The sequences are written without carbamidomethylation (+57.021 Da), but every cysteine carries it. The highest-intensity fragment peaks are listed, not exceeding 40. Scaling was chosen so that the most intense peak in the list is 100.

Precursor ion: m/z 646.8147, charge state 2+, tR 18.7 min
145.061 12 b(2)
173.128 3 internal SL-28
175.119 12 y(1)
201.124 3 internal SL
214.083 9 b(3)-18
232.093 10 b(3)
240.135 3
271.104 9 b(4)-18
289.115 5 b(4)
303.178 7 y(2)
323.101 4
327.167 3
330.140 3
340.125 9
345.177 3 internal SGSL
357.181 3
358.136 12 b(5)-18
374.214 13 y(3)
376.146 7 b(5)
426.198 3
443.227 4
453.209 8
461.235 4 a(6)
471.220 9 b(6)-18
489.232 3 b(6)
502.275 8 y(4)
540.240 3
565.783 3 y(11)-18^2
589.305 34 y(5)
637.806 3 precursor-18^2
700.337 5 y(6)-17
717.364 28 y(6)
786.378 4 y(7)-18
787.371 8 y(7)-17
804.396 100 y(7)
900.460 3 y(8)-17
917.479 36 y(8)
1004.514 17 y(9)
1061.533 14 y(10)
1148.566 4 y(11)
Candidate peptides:
* SGSGSLSQSQAQR, 99%
PTMs: none
Chemical formula: C49H85N19O22
Monoisotopic mass: 1291.6117 Da
Mass error: +2.5 ppm
Bond coverage: 11 of 12
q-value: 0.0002
Protein's organism: Ramazzottius varieornatus

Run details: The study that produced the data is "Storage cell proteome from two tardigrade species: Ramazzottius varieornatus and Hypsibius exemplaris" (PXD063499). Species in the dataset: Ramazzottius varieornatus and Hypsibius exemplaris. Conditions of this sample: material: storage cells; treatment: starved 48 h. The peptides come from proteins digested with trypsin. Data were collected with HCD fragmentation on Orbitrap Exploris 480.